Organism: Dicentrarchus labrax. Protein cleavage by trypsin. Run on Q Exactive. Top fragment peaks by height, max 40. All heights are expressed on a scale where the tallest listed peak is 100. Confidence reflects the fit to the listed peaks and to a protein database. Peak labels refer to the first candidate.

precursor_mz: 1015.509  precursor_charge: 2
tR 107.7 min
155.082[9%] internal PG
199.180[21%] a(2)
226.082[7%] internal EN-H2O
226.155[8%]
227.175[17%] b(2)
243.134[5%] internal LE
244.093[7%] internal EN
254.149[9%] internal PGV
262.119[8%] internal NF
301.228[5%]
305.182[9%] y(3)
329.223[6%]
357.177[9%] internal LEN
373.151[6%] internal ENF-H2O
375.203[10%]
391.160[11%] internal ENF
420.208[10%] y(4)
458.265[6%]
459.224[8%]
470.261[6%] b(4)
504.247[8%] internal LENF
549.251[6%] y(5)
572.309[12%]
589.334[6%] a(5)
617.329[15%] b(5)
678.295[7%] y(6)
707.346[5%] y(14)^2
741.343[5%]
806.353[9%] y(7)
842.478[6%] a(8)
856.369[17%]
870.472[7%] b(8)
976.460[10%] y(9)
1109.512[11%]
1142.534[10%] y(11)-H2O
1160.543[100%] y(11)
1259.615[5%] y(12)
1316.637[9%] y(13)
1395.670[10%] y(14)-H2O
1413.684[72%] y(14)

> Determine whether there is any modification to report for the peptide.
Yep: deamidation on N16.

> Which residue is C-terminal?
Residue: lysine (K).

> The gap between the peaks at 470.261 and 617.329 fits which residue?
Spacing 147.068 -> phenylalanine (F), residue mass 147.068.

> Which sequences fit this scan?
#1 LLENFPGVPSGIQEEN(deam)GTK - near certain

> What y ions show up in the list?
y3, y4, y5, y6, y7, y9, y11, y12, y13 and y14.

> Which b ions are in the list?
b2, b4, b5 and b8.

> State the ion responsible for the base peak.
mz=1160.543; ion=y(11); description=the last 11 residues (PSGIQEENGTK), charge 1+

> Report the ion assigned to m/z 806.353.
m/z 806.353 = y(7); the last 7 residues (QEENGTK), charge 1+.